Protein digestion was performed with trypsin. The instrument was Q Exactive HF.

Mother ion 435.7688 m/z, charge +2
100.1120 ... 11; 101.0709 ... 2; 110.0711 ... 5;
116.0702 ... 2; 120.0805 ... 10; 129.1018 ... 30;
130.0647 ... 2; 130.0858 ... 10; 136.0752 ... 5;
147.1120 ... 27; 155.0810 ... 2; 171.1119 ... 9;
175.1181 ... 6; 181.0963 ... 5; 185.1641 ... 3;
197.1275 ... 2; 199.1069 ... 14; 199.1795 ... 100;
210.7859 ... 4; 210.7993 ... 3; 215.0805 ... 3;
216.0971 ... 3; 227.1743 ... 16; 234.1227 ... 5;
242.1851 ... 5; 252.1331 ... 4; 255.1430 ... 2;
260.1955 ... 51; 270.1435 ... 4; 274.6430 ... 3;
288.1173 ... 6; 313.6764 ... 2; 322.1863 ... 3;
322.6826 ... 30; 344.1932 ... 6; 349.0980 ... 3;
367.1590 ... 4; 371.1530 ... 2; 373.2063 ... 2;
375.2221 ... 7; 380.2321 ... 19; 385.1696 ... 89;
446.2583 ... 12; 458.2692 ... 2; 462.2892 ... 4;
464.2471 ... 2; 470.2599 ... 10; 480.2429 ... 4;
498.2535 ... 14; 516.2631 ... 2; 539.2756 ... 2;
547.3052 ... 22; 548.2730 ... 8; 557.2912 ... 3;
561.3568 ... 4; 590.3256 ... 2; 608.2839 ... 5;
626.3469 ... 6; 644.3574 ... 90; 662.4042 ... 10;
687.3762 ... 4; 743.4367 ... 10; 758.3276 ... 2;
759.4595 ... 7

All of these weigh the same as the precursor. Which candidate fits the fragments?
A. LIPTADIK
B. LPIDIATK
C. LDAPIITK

A, that is, LIPTADIK. For the b and y ions, the match counts are 8 for A, 2 for B and 1 for C.

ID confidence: 0.99
Ion assignments:
ion	m/z
y1-H2O	129.1018
y1-NH3	130.0858
y1	147.1120
int PT-CO	171.1119
int PT-H2O	181.0963
int PT	199.1069
a2	199.1795
b2	227.1743
y2-H2O	242.1851
int PTA-H2O	252.1331
y2	260.1955
int PTA	270.1435
int TAD	288.1173
y6-H2O++	313.6764
y6++	322.6826
y3	375.2221
int PTAD	385.1696
y4	446.2583
int PTADI	498.2535
y5	547.3052
y6-H2O	626.3469
y6	644.3574